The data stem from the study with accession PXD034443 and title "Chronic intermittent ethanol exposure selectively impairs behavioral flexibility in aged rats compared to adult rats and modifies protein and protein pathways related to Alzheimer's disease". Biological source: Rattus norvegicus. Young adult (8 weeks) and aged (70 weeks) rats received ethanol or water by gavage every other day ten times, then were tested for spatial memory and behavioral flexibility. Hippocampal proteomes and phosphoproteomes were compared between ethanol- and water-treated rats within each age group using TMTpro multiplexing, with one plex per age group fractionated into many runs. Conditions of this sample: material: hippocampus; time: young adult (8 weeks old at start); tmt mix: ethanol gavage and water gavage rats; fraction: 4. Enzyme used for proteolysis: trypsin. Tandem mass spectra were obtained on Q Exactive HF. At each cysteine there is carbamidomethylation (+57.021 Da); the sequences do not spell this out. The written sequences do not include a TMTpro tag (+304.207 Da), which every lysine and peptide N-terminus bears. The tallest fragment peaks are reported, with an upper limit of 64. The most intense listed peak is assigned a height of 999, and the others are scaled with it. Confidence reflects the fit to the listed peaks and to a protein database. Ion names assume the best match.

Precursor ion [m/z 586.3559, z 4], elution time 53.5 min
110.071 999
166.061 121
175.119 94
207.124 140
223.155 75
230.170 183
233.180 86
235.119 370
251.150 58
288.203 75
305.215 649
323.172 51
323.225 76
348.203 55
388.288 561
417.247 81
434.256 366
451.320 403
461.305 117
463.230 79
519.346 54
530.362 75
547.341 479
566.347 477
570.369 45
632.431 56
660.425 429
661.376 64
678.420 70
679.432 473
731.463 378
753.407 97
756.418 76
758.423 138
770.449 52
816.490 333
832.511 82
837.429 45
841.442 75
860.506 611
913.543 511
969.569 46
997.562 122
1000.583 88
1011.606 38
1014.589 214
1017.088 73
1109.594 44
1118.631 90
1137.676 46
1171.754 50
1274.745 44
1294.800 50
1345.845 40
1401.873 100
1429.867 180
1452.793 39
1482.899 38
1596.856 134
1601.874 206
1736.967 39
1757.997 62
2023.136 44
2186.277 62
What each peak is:
m/z 110.071: Imm-H
m/z 207.124: internal-PH-CO
m/z 223.155: internal-HI-CO
m/z 235.119: internal-PH
m/z 251.150: internal-HI
m/z 305.215: whole tag
m/z 348.203: internal-PHI
m/z 434.256: b1
m/z 451.320: y1
m/z 463.230: internal-PHID
m/z 519.346: a2
m/z 530.362: internal-KP
m/z 547.341: b2
m/z 566.347: y2
m/z 570.369: internal-HK
m/z 632.431: a3
m/z 660.425: b3
m/z 679.432: y3
m/z 731.463: b4
m/z 770.449: internal-AEHK
m/z 816.490: y4
m/z 832.511: a5
m/z 860.506: b5
m/z 913.543: y5
m/z 969.569: a6
m/z 997.562: b6
m/z 1345.845: y6
m/z 1401.873: a7
m/z 1429.867: b7
m/z 1482.899: y7
Interpretation: ELIAEHKPHIDK
Certainty: 99%
Mods: only the fixed ones; Intensity explained: 70%; Bonds covered: 11 of 11; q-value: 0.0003; Order taken from the database: none